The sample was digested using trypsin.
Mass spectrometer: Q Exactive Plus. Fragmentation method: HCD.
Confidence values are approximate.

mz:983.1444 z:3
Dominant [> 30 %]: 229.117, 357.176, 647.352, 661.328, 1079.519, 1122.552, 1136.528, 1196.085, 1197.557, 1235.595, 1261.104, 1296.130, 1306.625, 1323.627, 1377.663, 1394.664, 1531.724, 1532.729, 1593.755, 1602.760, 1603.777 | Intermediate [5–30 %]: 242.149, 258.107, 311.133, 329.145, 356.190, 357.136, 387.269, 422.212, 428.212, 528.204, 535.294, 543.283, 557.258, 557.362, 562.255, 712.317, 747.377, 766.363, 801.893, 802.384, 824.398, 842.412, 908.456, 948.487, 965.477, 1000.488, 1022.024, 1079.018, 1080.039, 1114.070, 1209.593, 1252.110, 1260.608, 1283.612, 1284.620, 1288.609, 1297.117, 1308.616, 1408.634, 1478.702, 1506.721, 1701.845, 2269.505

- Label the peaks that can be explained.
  [(387.269, "y3 +VLR"), (647.352, "y5 +ME"), (948.487, "y8 +SVD"), (1209.593, "y11 +GGF"), (1323.627, "y12 +N"), (1394.664, "y13 +A"), (1531.724, "y14 +H"), (766.363, "y14(2+)"), (1602.760, "y15 +A"), (801.893, "y15(2+)"), (1701.845, "y16 +V"), (1122.552, "y21(2+)"), (1196.085, "y22(2+) +F"), (1260.608, "y23(2+) +E"), (1296.130, "y24(2+) +A"), (229.117, "b2 +VE"), (357.176, "b3 +Q"), (428.212, "b4 +A"), (557.258, "b5 +E"), (1000.488, "b19(2+)"), (842.412, "y16-H2O(2+)"), (1252.110, "y23-NH3(2+)"), (258.107, "internal-EQ"), (311.133, "internal-EQA-H2O"), (329.145, "internal-EQA"), (1532.729, "y14 13C")]

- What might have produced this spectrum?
  VEQAEFSDLNLVAHANGGFSVDMEVLR - very high